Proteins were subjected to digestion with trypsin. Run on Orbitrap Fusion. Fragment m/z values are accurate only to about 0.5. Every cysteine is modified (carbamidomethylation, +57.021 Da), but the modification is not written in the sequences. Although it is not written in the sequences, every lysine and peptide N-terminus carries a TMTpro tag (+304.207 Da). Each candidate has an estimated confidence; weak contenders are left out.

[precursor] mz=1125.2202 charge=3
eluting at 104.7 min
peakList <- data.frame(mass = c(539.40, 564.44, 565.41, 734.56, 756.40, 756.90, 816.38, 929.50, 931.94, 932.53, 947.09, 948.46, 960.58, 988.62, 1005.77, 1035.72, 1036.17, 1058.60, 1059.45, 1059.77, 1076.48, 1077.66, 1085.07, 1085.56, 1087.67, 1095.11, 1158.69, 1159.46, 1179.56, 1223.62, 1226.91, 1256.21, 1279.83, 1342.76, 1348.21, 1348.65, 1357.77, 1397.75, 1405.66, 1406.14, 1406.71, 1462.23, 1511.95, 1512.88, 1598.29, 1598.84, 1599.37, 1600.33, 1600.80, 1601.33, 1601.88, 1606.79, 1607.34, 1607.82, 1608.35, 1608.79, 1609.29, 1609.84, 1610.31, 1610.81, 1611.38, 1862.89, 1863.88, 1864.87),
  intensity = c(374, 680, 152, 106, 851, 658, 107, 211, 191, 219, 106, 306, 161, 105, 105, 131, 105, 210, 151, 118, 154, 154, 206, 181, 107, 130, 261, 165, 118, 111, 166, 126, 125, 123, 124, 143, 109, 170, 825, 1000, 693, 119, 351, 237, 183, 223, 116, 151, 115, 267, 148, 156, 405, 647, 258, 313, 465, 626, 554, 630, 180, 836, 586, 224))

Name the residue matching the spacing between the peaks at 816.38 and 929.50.
Subtraction gives 113.12, which matches the residue mass of leucine or isoleucine (L/I) (113.08).

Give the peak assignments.
564.44 -> y2 +LK, 1077.66 -> y6, 1511.95 -> y10, 756.40 -> y10++, 1085.07 -> y15++, 1158.69 -> y16++ +F, 1279.83 -> y18++ +IE, 539.40 -> b2 +SF, 816.38 -> b4 +NY, 929.50 -> b5 +I, 1058.60 -> b6 +E, 1342.76 -> b8 +FH, 1862.89 -> b12, 931.94 -> b12++, 960.58 -> b13++ +G, 1348.21 -> b19++, 1405.66 -> b20++ +D, 1462.23 -> b21++ +L, 1598.84 -> b10-H2O, 565.41 -> y2 isotope, 1059.45 -> b6 isotope, 1512.88 -> y10 isotope, 1863.88 -> b12 isotope

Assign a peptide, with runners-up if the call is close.
SFNYIEFHCNMDGYVDRIEDLK
How sure: 0.99

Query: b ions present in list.
b2, b4, b5, b6, b8, b12, b13, b19, b20 and b21.

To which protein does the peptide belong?
Epididymal protein 3B (EDDM3B, F7G6N7), residues 119 to 140 (other genes whose proteins hold it: 1).